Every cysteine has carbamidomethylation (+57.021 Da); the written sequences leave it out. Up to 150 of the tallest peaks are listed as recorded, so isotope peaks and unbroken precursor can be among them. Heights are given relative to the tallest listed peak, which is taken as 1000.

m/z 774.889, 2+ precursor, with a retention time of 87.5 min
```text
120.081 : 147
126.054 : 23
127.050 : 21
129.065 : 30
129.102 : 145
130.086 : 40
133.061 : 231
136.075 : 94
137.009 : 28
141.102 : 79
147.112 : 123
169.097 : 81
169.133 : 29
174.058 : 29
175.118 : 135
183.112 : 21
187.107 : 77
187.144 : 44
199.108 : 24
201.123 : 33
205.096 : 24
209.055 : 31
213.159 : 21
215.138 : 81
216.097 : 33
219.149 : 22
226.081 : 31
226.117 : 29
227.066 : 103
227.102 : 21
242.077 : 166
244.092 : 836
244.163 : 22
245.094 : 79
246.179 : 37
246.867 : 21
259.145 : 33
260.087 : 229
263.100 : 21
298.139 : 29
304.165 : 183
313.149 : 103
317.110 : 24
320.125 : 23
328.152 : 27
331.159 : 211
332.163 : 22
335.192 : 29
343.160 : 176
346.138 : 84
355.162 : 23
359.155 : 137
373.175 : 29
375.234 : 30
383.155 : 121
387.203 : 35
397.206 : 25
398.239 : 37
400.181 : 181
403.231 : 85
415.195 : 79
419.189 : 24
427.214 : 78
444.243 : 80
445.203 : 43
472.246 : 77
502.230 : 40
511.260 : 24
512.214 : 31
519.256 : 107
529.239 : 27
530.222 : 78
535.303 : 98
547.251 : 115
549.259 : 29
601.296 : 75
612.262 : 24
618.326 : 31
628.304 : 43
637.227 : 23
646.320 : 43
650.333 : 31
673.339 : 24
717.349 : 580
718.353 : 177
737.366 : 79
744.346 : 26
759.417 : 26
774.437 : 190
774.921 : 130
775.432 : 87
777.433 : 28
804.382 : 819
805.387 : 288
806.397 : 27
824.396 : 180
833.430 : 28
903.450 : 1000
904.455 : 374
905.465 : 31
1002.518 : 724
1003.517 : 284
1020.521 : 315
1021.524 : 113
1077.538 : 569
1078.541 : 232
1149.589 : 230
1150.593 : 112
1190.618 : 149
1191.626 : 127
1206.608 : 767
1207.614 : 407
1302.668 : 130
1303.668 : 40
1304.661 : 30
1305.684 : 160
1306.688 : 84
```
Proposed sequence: DQVGFVVSPATGSER
Reliability: secure
Modified residues: none | Elemental formula: C66H105N19O24 | Theoretical neutral mass: 1547.7580 Da | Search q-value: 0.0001 | Measured neutral mass: 1547.763 Da | Residues whose order the peaks leave open: D1-Q2, P9-A10, T11-E14
Peak identities: 903.450 y_9, 244.092 b_2, 804.382 y_8, 1206.608 y_12, 1002.518 y_10, 717.349 y_7, 1207.614 y_12 M+1, 904.455 y_9 M+1, 805.387 y_8 M+1, 1003.517 y_10 M+1, 1149.589 y_11, 304.165 int(VGF), 400.181 b_4, 718.353 y_7 M+1, 343.160 b_3, 1305.684 y_13, 120.081 imm F, 175.118 y_1, 383.155 b_4-NH3, 547.251 b_5, 1150.593 y_11 M+1, 519.256 a_5, 227.066 b_2-NH3, 403.231 int(VGFV), 1306.688 y_13 M+1, 169.097 int(PA), 141.102 int(PA-CO), 245.094 b_2 M+1, 530.222 b_5-NH3, 187.107 int(VS), 646.320 b_6, 628.304 b_6-H2O, 216.097 a_2, 905.465 y_9 M+2, 226.081 b_2-H2O, 618.326 a_6, 549.259 y_5, 806.397 y_8 M+2, 529.239 b_5-H2O, 205.096 int(GF)

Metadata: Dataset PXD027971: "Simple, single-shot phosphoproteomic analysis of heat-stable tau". Species listed for the study: Macaca mulatta and Rattus norvegicus. Recorded for this sample: material: dorsolateral prefrontal cortex; time: 28.6 years of age; age group: aged; extract: heat-stable fraction, total lysate (unenriched). Digestion enzyme: trypsin. The data come from Q Exactive.